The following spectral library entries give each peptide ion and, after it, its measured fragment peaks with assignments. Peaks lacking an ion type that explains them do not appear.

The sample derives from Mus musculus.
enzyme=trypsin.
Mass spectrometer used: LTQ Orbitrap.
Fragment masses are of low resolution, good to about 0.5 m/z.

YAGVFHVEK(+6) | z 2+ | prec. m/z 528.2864
m/z:207.2, intensity:23, annotation:a2
m/z:235.0, intensity:21, annotation:b2
m/z:292.1, intensity:11, annotation:b3
m/z:363.1, intensity:27, annotation:y3-H2O or a4
m/z:381.3, intensity:5, annotation:y3
m/z:391.0, intensity:8, annotation:b4
m/z:411.2, intensity:70, annotation:y7^2
m/z:446.7, intensity:20, annotation:y8^2
m/z:510.1, intensity:3, annotation:a5
m/z:518.2, intensity:22, annotation:y4
m/z:519.5, intensity:31, annotation:p-H2O^2
m/z:665.2, intensity:98, annotation:y5
m/z:666.3, intensity:32, annotation:y5 iso1
m/z:675.1, intensity:5, annotation:b6
m/z:764.4, intensity:7, annotation:y6
m/z:765.4, intensity:2, annotation:y6 iso1
m/z:774.3, intensity:14, annotation:b7
m/z:775.4, intensity:5, annotation:b7 iso1
m/z:821.3, intensity:100, annotation:y7
m/z:822.4, intensity:50, annotation:y7 iso1
m/z:892.3, intensity:12, annotation:y8
m/z:893.4, intensity:4, annotation:y8 iso1
m/z:903.2, intensity:17, annotation:b8
m/z:904.3, intensity:9, annotation:b8 iso1
Certainty: 0.99

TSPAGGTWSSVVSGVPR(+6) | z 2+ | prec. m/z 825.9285
m/z:278.3, intensity:12, annotation:y2
m/z:377.3, intensity:2, annotation:y3
m/z:434.3, intensity:7, annotation:y4
m/z:521.4, intensity:12, annotation:y5
m/z:620.5, intensity:9, annotation:y6
m/z:719.5, intensity:3, annotation:y7
m/z:723.2, intensity:24, annotation:y15-H2O^2
m/z:731.9, intensity:100, annotation:y15^2
m/z:740.4, intensity:4, annotation:b8-H2O
m/z:775.7, intensity:2, annotation:y16^2
m/z:806.7, intensity:9, annotation:y8
m/z:817.1, intensity:16, annotation:p-H2O^2
m/z:893.5, intensity:11, annotation:y9
m/z:894.6, intensity:2, annotation:y9 iso1
m/z:1013.4, intensity:4, annotation:b11-H2O
m/z:1031.5, intensity:2, annotation:b11
m/z:1079.7, intensity:9, annotation:y10
m/z:1080.6, intensity:3, annotation:y10 iso1
m/z:1112.5, intensity:5, annotation:b12-H2O
m/z:1113.6, intensity:3, annotation:b12-H2O iso1
m/z:1130.5, intensity:5, annotation:b12
m/z:1180.6, intensity:3, annotation:y11
m/z:1217.5, intensity:3, annotation:b13
m/z:1237.6, intensity:5, annotation:y12
m/z:1294.5, intensity:8, annotation:y13
m/z:1355.5, intensity:12, annotation:b15-H2O
m/z:1356.6, intensity:6, annotation:b15-H2O iso1
m/z:1373.6, intensity:19, annotation:b15
m/z:1374.7, intensity:7, annotation:b15 iso1
Certainty: 0.99

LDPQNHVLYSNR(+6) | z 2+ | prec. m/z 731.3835
m/z:382.1, intensity:2, annotation:y3
m/z:545.2, intensity:4, annotation:y4
m/z:608.6, intensity:9, annotation:y10-H2O^2 or y10-NH3^2
m/z:617.4, intensity:100, annotation:y10^2
m/z:658.2, intensity:5, annotation:y5
m/z:705.3, intensity:1, annotation:b6
m/z:757.3, intensity:3, annotation:y6
m/z:894.3, intensity:2, annotation:y7
m/z:917.4, intensity:2, annotation:b8
m/z:1008.4, intensity:4, annotation:y8
Certainty: 0.99